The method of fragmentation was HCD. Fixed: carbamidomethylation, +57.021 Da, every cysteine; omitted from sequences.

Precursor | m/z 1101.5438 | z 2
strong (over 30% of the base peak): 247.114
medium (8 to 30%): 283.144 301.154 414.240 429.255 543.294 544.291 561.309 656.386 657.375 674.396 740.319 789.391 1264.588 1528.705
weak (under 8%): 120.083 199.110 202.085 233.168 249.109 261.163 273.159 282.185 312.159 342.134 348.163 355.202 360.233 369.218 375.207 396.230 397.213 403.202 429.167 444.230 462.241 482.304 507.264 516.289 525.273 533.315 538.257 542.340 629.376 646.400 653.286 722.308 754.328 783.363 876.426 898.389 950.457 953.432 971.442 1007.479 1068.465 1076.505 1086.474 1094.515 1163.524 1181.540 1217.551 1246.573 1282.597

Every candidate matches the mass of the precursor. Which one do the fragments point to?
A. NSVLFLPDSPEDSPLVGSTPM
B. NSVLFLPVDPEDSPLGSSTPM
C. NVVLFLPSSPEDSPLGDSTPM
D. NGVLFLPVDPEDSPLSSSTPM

Candidate B. For the b and y ions, the match counts are 8 for A, 11 for B, 2 for C and 2 for D.

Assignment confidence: almost certain, 99%
Peak annotations:
* 120.08 = imm. F
* 199.11 = internal-TP
* 202.09 = b2
* 233.17 = internal-LF-CO
* 247.11 = y2
* 261.16 = internal-LF
* 273.16 = a3
* 283.14 = b3-H2O
* 301.15 = b3
* 312.16 = internal-PVD
* 342.13 = internal-DPE
* 348.16 = y3
* 355.20 = internal-SPLG
* 360.23 = internal-VLF
* 396.23 = b4-H2O
* 397.21 = b4-NH3
* 414.24 = b4
* 429.17 = internal-PEDS
* 533.32 = a5
* 538.26 = internal-PVDPE
* 543.29 = b5-H2O
* 561.31 = b5
* 646.40 = a6
* 653.29 = internal-PVDPED
* 656.39 = b6-H2O
* 657.38 = b6-NH3
* 674.40 = b6
* 789.39 = y8
* 876.43 = y9
* 1217.55 = y12
* 1528.71 = y15